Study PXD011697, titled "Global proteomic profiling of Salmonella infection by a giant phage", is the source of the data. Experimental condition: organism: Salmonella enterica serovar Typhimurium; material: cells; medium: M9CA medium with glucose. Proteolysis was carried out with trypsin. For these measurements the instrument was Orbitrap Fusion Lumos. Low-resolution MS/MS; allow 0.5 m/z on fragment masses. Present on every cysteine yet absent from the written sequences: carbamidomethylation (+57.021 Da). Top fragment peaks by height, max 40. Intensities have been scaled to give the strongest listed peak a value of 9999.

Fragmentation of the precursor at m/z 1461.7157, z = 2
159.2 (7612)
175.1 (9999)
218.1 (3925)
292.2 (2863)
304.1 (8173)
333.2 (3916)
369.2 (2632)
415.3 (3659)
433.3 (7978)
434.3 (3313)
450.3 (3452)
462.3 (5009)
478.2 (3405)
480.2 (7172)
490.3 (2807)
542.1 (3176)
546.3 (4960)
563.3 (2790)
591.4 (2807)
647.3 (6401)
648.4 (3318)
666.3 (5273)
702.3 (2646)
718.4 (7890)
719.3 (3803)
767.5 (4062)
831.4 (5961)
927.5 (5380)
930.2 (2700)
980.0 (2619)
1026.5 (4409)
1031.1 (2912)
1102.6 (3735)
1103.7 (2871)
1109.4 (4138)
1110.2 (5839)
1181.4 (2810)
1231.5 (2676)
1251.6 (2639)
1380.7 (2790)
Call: GYAWLDTGTHQSLIEASNFIATIEER [90%]
PTMs: none; Elemental formula: C130H196N34O43; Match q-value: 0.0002; Neutral mass: 2921.417 Da; Residues whose order the peaks leave open: G1-A3, D6-H10, Q11-F19
Assignments:
159.2 (7612) = Imm-W
175.1 (9999) = y1
218.1 (3925) = unassigned
292.2 (2863) = b3
304.1 (8173) = y2
333.2 (3916) = unassigned
369.2 (2632) = unassigned
415.3 (3659) = unassigned
433.3 (7978) = y3
434.3 (3313) = unassigned
450.3 (3452) = unassigned
462.3 (5009) = unassigned
478.2 (3405) = b4
480.2 (7172) = unassigned
490.3 (2807) = unassigned
542.1 (3176) = unassigned
546.3 (4960) = y4
563.3 (2790) = a5
591.4 (2807) = b5
647.3 (6401) = y5
648.4 (3318) = y5 isotope
666.3 (5273) = unassigned
702.3 (2646) = unassigned
718.4 (7890) = y6
719.3 (3803) = y6 isotope
767.5 (4062) = unassigned
831.4 (5961) = y7
927.5 (5380) = unassigned
930.2 (2700) = unassigned
980.0 (2619) = unassigned
1026.5 (4409) = unassigned
1031.1 (2912) = unassigned
1102.6 (3735) = b10
1103.7 (2871) = b10 isotope
1109.4 (4138) = unassigned
1110.2 (5839) = unassigned
1181.4 (2810) = unassigned
1231.5 (2676) = unassigned
1251.6 (2639) = unassigned
1380.7 (2790) = unassigned